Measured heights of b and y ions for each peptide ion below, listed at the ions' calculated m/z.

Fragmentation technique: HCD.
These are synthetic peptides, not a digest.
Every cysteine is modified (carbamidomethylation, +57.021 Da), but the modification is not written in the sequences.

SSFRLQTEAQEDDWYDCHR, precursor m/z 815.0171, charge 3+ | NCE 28
175.071	2	b(2)
175.119	17	y(1)
236.608	7	y(3)++
294.121	2	y(4)++
312.178	17	y(2)
375.653	18	y(5)++
410.719	4	b(7)++
468.693	52	y(6)++
472.209	32	y(3)
475.241	16	b(8)++
478.241	11	b(4)
510.759	24	b(9)++
526.206	27	y(7)++
574.788	14	b(10)++
583.720	13	y(8)++
587.235	68	y(4)
591.325	8	b(5)
648.241	17	y(9)++
712.270	12	y(10)++
719.383	47	b(6)
747.789	20	y(11)++
750.299	100	y(5)
754.337	17	b(13)++
812.310	4	y(12)++
820.431	29	b(7)
847.376	11	b(14)++
862.834	4	y(13)++
936.378	44	y(6)
949.474	63	b(8)
1020.511	59	b(9)
1051.405	29	y(7)
1134.966	8	b(18)++
1148.569	21	b(10)
1166.432	43	y(8)
1277.612	8	b(11)
1295.475	31	y(9)
1392.639	12	b(12)
1507.666	21	b(13)

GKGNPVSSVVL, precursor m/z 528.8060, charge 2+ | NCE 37
132.102	70	y(1)
186.124	10	b(2)
227.624	3	b(5)++
231.170	67	y(2)
243.145	1	b(3)
277.158	19	b(6)++
320.674	3	b(7)++
357.188	30	b(4)
364.190	2	b(8)++
413.725	2	b(9)++
454.241	15	b(5)
553.309	27	b(6)
640.341	19	b(7)
727.373	67	b(8)
826.442	100	b(9)
925.510	17	b(10)

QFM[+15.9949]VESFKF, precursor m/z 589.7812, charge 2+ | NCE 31
166.086	36	y(1)
276.134	16	b(2)
294.181	100	y(2)
441.250	15	y(3)
507.242	25	b(8)++
528.282	52	y(4)
657.324	66	y(5)
756.393	64	y(6)
903.428	40	y(7)

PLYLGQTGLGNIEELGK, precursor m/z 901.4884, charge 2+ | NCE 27
147.113	6	y(1)
204.134	33	y(2)
211.144	65	b(2)
317.218	22	y(3)
374.207	100	b(3)
446.261	18	y(4)
487.292	30	b(4)
544.313	11	b(5)
565.806	1	y(11)++
575.304	20	y(5)
629.836	1	y(12)++
658.346	2	y(13)++
672.372	20	b(6)
688.388	8	y(6)
714.888	3	y(14)++
773.419	14	b(7)
796.420	22	y(15)++
802.430	8	y(7)
830.441	5	b(8)
852.962	2	y(16)++
859.452	42	y(8)
943.525	12	b(9)
972.536	11	y(9)
1000.546	3	b(10)
1029.557	47	y(10)
1114.589	6	b(11)
1130.605	43	y(11)
1227.673	7	b(12)
1258.664	14	y(12)
1315.685	70	y(13)
1356.716	4	b(13)
1428.769	29	y(14)
1485.758	5	b(14)
1591.833	14	y(15)
1598.842	3	b(15)
1655.864	1	b(16)
1704.917	1	y(16)

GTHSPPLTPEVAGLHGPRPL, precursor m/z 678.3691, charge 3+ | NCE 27
159.076	1	b(2)
229.155	1	y(2)
296.135	15	b(3)
338.698	6	y(6)++
383.167	35	b(4)
423.751	2	y(8)++
444.732	1	b(9)++
459.269	3	y(9)++
480.220	1	b(5)
482.309	4	y(4)
508.804	3	y(10)++
509.254	1	b(10)++
539.330	13	y(5)
558.788	1	b(11)++
594.306	1	b(12)++
621.851	13	y(12)++
672.375	24	y(13)++
676.389	12	y(6)
690.357	2	b(7)
728.917	1	y(14)++
747.889	3	b(15)++
776.399	1	b(16)++
777.444	9	y(15)++
789.473	1	y(7)
791.405	6	b(8)
825.970	100	y(16)++
846.494	9	y(8)
869.486	16	y(17)++
902.976	1	b(18)++
917.532	8	y(9)
1016.600	3	y(10)
1017.500	3	b(10)
1116.568	1	b(11)
1145.643	1	y(11)
1187.605	1	b(12)
1242.695	10	y(12)
1343.743	1	y(13)
1357.711	2	b(14)
1456.827	1	y(14)
1553.880	2	y(15)

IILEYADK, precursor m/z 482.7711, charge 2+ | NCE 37
147.113	36	y(1)
227.175	60	b(2)
262.140	91	y(2)
333.177	82	y(3)
340.259	1	b(3)
469.302	1	b(4)
496.240	100	y(4)
625.283	38	y(5)
738.367	85	y(6)
851.451	18	y(7)

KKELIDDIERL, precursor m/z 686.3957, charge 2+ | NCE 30
132.102	2	y(1)
257.197	36	b(2)
288.203	15	y(2)
386.240	17	b(3)
417.246	9	y(3)
499.324	15	b(4)
530.330	37	y(4)
612.408	17	b(5)
620.848	9	b(10)++
622.348	65	y(10)++
645.357	37	y(5)
727.435	9	b(6)
760.384	59	y(6)
842.462	11	b(7)
873.468	59	y(7)
986.552	55	y(8)
1084.589	3	b(9)
1115.594	100	y(9)
1243.689	23	y(10)

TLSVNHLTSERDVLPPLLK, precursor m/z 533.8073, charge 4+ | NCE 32
147.113	33	y(1)
187.144	99	y(3)++
215.139	21	b(2)
260.197	15	y(2)
539.982	7	y(14)+++
567.386	17	y(5)
577.997	22	y(15)+++
611.019	15	y(16)+++
633.874	8	y(11)++
640.030	100	y(17)+++
677.725	12	y(18)+++
684.398	25	y(12)++
740.940	12	y(13)++
783.418	7	b(14)++
809.470	12	y(14)++
866.491	16	y(15)++

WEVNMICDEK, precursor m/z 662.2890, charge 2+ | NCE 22
147.113	3	y(1)
276.155	11	y(2)
316.129	77	b(2)
391.182	5	y(3)
398.172	3	y(6)++
415.198	17	b(3)
504.728	5	y(8)++
529.241	5	b(4)
551.213	18	y(4)
660.281	7	b(5)
664.297	23	y(5)
773.365	5	b(6)
795.338	13	y(6)
909.380	52	y(7)
933.396	1	b(7)
1008.449	100	y(8)
1048.423	5	b(8)
1137.491	18	y(9)
1177.465	2	b(9)